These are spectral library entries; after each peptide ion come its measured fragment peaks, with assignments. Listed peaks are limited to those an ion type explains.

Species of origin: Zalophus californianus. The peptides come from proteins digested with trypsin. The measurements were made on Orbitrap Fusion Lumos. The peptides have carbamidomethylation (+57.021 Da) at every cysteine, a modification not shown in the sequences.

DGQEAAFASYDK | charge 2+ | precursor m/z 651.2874
-----
	120.0804 0.22 <imm. F>
	129.1019 0.42 <y1-H2O>
	130.0860 0.16 <y1-NH3>
	136.0754 0.52 <imm. Y>
	145.0604 0.19 <a2>
	147.1125 0.35 <y1>
	173.0554 0.41 <b2>
	186.0870 0.27 <internal GQ>
	219.1125 0.14 <internal AF>
	244.1293 0.10 <y2-H2O>
	258.1086 0.17 <internal QE>
	262.1400 0.42 <y2>
	283.1039 0.25 <b3-H2O>
	290.1485 0.21 <internal AAF>
	301.1146 0.40 <b3>
	315.1301 0.12 <internal GQE>
	366.1295 0.11 <internal SYD>
	425.2026 0.39 <y3>
	430.1568 0.17 <b4>
	437.1677 0.10 <internal ASYD>
	512.2357 0.72 <y4>
	556.2554 0.15 <y10-H2O^2>
	583.2731 0.69 <y5>
	730.3403 0.77 <y6>
	801.3785 0.90 <y7>
	872.4149 1.00 <y8>
	983.4437 0.18 <y9-H2O>
	1001.4571 0.66 <y9>
-----
Conf.: 99%

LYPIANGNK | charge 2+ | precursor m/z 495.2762
-----
	129.1027 1.00 <y1-H2O>
	130.0867 0.19 <y1-NH3>
	136.0762 0.76 <imm. Y>
	147.1134 0.30 <y1>
	249.1610 0.47 <a2>
	261.1569 0.08 <y2>
	357.2030 0.34 <y7^2>
	432.2233 0.08 <y4>
	503.2608 0.47 <y5>
	616.3455 0.20 <y6>
	696.3740 0.08 <y7-NH3>
	713.3971 0.55 <y7>
-----
Conf.: 99%

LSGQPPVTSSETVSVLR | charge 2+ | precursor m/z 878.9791
-----
	145.0610 0.02 <internal SG>
	169.1341 0.06 <internal PV-CO>
	173.1291 0.06 <a2>
	175.1196 0.05 <y1>
	183.1134 0.01 <b2-H2O>
	186.0881 0.03 <internal GQ>
	195.1134 0.02 <internal PP>
	197.1292 0.04 <internal PV>
	201.1242 0.16 <b2>
	240.1356 0.04 <b3-H2O>
	273.1208 0.07 <internal SGQ>
	280.1680 0.01 <internal PVT-H2O>
	288.2057 0.01 <y2>
	294.1830 0.07 <internal PPV>
	298.1778 0.03 <internal PVT>
	358.2103 0.02 <a4>
	386.2061 0.06 <b4>
	395.2310 0.03 <internal PPVT>
	474.3064 0.04 <y4>
	483.2606 0.02 <b5>
	573.3758 0.02 <y5>
	628.8502 0.03 <y12-H2O^2>
	637.8550 0.10 <y12^2>
	674.4238 0.06 <y6>
	677.3757 0.05 <y13-H2O^2>
	679.3816 0.02 <b7>
	686.3815 1.00 <y13^2>
	803.4659 0.04 <y7>
	890.5000 0.09 <y8>
	959.5179 0.01 <y9-H2O>
	977.5319 0.19 <y9>
	1060.5687 0.02 <y10-H2O>
	1078.5786 0.36 <y10>
	1177.6488 0.10 <y11>
	1256.6890 0.02 <y12-H2O>
	1274.7006 0.43 <y12>
	1353.7421 0.04 <y13-H2O>
	1354.7380 0.04 <y13-NH3>
	1371.7544 0.72 <y13>
-----
Conf.: 99%

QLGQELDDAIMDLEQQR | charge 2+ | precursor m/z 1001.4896
-----
	175.1186 0.73 <y1>
	214.1554 0.32 <a2>
	242.1500 0.28 <b2>
	299.1735 0.32 <b3>
	410.2042 0.40 <b4-NH3>
	539.2458 0.36 <b5-NH3>
	673.3643 0.51 <y5>
	779.3781 0.31 <y13-H2O^2>
	788.3902 0.41 <y6>
	919.4371 1.00 <y7>
	992.4913 0.31 <parent-H2O^2>
	1032.5178 0.45 <y8>
	1218.5820 0.46 <y10>
	1333.6211 0.75 <y11>
	1446.6968 0.39 <y12>
	1575.7257 0.32 <y13>
	1760.8168 0.32 <y15>
-----
Conf.: 90%

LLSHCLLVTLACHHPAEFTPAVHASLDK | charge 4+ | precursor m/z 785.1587
-----
	199.1805 0.24 <a2>
	227.1754 0.14 <b2>
	335.6798 0.21 <y6^2>
	462.2581 0.19 <y4>
	469.2590 0.36 <y9^2>
	533.2946 0.33 <y5>
	611.2984 0.24 <b5>
	651.6673 0.13 <b17^3>
	652.0012 0.17 <b17^3+i>
	670.3530 0.54 <y6>
	724.3818 0.36 <b6>
	769.4200 0.20 <y7>
	837.4633 0.32 <b7>
	840.4599 0.21 <y8>
	936.5303 0.18 <b8>
	937.5143 1.00 <y9>
	977.0006 0.13 <b17^2>
	977.4966 0.26 <b17^2+i>
	1019.5614 0.13 <b9-H2O>
	1038.5631 0.17 <y10>
	1092.5485 0.23 <y20-H2O^2>
	1482.7639 0.24 <y14>
-----
Conf.: 99%

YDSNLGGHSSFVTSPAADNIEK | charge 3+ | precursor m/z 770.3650
-----
	228.1345 0.16 <internal LGG>
	251.1035 0.16 <a2>
	258.1448 0.09 <y2-H2O>
	279.0972 0.22 <b2>
	355.1632 0.17 <internal PAAD>
	429.2229 0.36 <y8^2>
	469.2058 0.14 <internal PAADN>
	503.2844 0.25 <y4>
	582.2908 0.14 <internal PAADNI>
	618.3117 0.12 <y5>
	689.3461 0.30 <y6>
	760.3864 0.36 <y7>
	844.3593 0.10 <b8>
	857.4410 1.00 <y8>
	944.4747 0.35 <y9>
	1000.4222 0.16 <b10-H2O>
	1018.4283 0.13 <b10>
	1045.5189 0.33 <y10>
	1073.5089 0.13 <y21^2>
	1147.4854 0.16 <b11-H2O>
	1165.4974 0.26 <b11>
	1264.5656 0.16 <b12>
-----
Conf.: 99%